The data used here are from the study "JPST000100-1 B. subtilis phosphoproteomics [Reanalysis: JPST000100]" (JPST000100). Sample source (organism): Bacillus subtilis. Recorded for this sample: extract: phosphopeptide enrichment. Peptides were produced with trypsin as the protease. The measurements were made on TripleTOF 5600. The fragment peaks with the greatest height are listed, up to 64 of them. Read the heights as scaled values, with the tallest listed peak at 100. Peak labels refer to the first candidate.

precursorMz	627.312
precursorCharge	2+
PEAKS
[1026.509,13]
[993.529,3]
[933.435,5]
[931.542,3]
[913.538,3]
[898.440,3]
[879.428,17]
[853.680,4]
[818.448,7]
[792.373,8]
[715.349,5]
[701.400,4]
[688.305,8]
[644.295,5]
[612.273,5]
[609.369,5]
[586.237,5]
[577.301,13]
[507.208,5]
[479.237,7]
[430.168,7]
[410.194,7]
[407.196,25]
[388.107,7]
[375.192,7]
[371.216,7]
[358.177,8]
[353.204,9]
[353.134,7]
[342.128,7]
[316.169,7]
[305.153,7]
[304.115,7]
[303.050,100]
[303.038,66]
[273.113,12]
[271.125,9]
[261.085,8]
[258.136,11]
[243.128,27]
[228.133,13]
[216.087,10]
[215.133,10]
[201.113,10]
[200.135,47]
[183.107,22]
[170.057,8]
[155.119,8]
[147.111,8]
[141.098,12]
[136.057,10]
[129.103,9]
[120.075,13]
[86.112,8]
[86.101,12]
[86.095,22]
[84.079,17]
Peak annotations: y1 +K 147.111; y3 +ME 407.196; y5 +GI 577.301; y8 +SSQ 879.428; y9 +F 1026.509; b2 +NL 228.133; y1-H2O 129.103; b3-NH3 358.177; a2 200.135; immonium K-NH3 84.079; immonium L/I 86.095
Interpretation: NLFSSQGIMEK
Chance of being right: 99%
Next best: none close
Formula: C54H88N14O18S
Monoisotopic mass: 1252.6122 Da
Intensity explained: 27%
Bond coverage: 5 of 10
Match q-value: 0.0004
Protein's organism: Bacillus subtilis